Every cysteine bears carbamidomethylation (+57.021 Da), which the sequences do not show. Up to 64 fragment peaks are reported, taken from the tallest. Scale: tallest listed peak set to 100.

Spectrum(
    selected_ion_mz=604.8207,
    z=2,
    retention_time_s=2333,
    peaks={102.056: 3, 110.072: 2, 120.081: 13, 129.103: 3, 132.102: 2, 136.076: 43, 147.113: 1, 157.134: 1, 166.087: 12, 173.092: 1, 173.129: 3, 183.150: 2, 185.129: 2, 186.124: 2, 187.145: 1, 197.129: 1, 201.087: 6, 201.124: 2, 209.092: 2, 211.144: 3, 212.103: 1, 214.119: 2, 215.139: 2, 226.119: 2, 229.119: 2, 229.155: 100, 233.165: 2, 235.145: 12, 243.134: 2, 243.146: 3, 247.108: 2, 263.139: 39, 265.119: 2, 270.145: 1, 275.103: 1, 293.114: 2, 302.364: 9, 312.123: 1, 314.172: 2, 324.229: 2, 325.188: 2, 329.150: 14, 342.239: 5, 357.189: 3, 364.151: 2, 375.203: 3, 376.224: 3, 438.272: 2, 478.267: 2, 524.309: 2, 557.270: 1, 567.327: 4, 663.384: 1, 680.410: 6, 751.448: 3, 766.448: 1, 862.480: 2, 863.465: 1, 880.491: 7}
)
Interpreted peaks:
166.087  y1 +F
329.150  y2 +Y
243.146  b2 +NK
357.189  b3 +N
567.327  b5 +PL
680.410  b6 +I
751.448  b7 +A
376.224  b7²⁺
880.491  b8 +E
226.119  b2-NH3
663.384  b6-NH3
862.480  b8-H2O
863.465  b8-NH3
314.172  internal IAE
324.229  internal PLI
325.188  internal NPL
364.151  internal AEY
438.272  internal NPLI
524.309  internal PLIAE
102.056  imm E
120.081  imm F
136.076  imm Y
Suggested sequence: NKNPLIAEYF
Estimated confidence: 99%
Modifications: none | Formula: C57H85N13O16 | Theoretical neutral mass: 1207.6237 Da | Error: +2.6 ppm | Matched intensity: 37% | Cleavages seen: 7 of 9 | Specificity: one end was not made by the enzyme

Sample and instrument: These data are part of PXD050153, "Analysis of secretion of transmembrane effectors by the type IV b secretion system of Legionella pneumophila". Sample from Legionella pneumophila. Cleavage enzyme: trypsin. Acquisition details: instrument Q Exactive, fragmentation HCD.